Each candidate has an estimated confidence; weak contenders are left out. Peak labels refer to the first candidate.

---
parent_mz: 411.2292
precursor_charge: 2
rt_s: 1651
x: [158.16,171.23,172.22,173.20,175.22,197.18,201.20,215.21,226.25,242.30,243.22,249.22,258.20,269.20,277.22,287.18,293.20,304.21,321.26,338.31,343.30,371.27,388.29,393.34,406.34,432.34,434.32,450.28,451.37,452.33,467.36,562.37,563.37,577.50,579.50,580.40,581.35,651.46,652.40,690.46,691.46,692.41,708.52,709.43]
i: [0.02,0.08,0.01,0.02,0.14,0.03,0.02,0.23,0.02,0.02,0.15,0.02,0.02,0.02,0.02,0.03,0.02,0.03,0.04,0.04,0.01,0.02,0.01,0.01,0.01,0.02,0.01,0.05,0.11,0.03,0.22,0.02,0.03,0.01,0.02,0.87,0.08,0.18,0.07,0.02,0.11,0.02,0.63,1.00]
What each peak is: {"175.22": "y1 +R", "338.31": "y2 +Y", "451.37": "y3 +I", "580.40": "y4 +E", "651.46": "y5 +A", "708.52": "y6 +G", "171.23": "b2 +LG", "321.26": "y2-NH3", "562.37": "y4-H2O", "563.37": "y4-NH3", "691.46": "y6-NH3", "467.36": "b5-NH3", "452.33": "y3 M+1", "581.35": "y4 M+1", "652.40": "y5 M+1", "692.41": "y6-NH3 M+1"}
Call: LGAEIYR, near certain
Elemental formula: C37H60N10O11
Theoretical neutral mass: 820.4443 Da
Error: -0.6 ppm
Share of listed intensity explained: 59%
Bond coverage: 6 of 6
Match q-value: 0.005
Observed mass: 820.444 Da
Residues the ladder does not order: none

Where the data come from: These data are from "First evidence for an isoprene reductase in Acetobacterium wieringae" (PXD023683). Sample details: organism: enrichment culture (Acetobacterium wieringae and Comamonas sp.); material: cells; medium: H2/bicarbonate minimal medium; treatment: isoprene; time: 10 days. The proteins were cleaved with trypsin. Instrument: Orbitrap Fusion Lumos, HCD. The fragment scans are low resolution (about ±0.5 m/z).